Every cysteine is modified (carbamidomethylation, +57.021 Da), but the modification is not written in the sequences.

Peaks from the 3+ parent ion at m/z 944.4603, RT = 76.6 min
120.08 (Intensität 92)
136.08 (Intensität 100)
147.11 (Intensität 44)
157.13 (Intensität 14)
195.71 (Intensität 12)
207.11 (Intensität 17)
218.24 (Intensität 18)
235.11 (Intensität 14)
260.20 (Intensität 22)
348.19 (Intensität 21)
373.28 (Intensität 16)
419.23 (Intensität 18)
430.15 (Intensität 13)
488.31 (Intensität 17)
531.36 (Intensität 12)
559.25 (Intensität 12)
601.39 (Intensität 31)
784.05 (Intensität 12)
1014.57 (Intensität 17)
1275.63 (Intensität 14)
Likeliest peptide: ALYAYDAQDTDELSFNANDIIDIIK 0.90
Mods: none; Chemical formula: C126H191N29O45; Calculated mass: 2830.3549 Da; Explained intensity: 78%; Cleavages seen: 7 of 24; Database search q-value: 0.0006
Peak identities:
120.08 (Intensität 92) imm(F)
136.08 (Intensität 100) imm(Y)
147.11 (Intensität 44) y(1)+
157.13 (Intensität 14) a(2)+
195.71 (Intensität 12) n/a
207.11 (Intensität 17) internal YA-CO
218.24 (Intensität 18) n/a
235.11 (Intensität 14) internal YA
260.20 (Intensität 22) y(2)+
348.19 (Intensität 21) b(3)+
373.28 (Intensität 16) y(3)+
419.23 (Intensität 18) b(4)+
430.15 (Intensität 13) n/a
488.31 (Intensität 17) y(4)+
531.36 (Intensität 12) n/a
559.25 (Intensität 12) n/a
601.39 (Intensität 31) y(5)+
784.05 (Intensität 12) n/a
1014.57 (Intensität 17) n/a
1275.63 (Intensität 14) n/a

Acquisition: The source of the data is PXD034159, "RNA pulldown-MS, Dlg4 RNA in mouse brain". The biological material was derived from Mus musculus. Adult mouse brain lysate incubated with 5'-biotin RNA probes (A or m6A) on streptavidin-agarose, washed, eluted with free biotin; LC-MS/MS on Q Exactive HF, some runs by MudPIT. Recorded for this sample: material: brain lysate; extract: RNA pulldown eluate (biotin elution). The sample was digested using trypsin. Tandem mass spectra were obtained on Q Exactive HF.